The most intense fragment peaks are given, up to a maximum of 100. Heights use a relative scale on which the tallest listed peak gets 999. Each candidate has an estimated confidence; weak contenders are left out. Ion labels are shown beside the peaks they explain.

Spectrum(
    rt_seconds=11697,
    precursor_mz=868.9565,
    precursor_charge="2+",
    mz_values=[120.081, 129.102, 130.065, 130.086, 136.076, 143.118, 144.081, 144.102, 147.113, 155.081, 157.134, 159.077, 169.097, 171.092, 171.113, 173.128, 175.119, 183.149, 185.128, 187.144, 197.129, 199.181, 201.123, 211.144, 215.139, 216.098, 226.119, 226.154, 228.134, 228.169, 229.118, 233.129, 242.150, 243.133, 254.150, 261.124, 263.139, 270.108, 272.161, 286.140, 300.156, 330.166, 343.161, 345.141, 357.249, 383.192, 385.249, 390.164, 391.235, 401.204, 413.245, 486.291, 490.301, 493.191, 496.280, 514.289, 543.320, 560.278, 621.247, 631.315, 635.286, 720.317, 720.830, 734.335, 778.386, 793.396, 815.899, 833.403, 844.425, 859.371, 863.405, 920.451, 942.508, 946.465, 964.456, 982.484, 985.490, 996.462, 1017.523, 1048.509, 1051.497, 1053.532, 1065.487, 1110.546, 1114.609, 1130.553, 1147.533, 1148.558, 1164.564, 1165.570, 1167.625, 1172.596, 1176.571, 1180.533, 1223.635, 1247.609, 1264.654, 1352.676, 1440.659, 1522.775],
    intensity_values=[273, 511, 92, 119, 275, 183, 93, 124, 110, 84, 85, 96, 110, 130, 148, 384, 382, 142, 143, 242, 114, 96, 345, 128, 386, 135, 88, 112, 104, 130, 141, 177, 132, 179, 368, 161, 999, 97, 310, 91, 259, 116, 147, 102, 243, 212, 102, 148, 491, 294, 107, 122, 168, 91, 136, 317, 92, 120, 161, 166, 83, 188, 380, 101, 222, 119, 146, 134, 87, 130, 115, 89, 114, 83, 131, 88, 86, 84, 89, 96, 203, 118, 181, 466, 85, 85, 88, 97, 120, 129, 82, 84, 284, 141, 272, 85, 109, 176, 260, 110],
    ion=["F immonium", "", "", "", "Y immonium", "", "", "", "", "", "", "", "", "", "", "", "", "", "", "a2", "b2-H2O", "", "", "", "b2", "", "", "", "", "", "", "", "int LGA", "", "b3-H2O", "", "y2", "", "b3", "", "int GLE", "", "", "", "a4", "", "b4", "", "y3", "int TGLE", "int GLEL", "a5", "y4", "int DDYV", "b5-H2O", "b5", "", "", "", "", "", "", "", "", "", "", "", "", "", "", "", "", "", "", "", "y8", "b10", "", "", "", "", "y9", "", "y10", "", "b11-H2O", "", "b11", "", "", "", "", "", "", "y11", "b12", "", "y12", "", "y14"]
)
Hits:
1. ITGLELGADDYVVKPF, 99%
PTMs: none | Molecular formula: C81H125N17O25 | Monoisotopic mass: 1735.9033 Da | Error: -2.8 ppm | Backbone bonds with an ion: 12 of 15 | Neutral mass: 1735.898 Da | Stretches of unproven order: I1-T2, P15-F16

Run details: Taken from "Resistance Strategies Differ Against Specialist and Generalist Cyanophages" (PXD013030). Recorded for this sample: organism: Synechococcus; treatment: cyanophage infection. The digesting enzyme was trypsin. Run on Q Exactive, fragmented with HCD.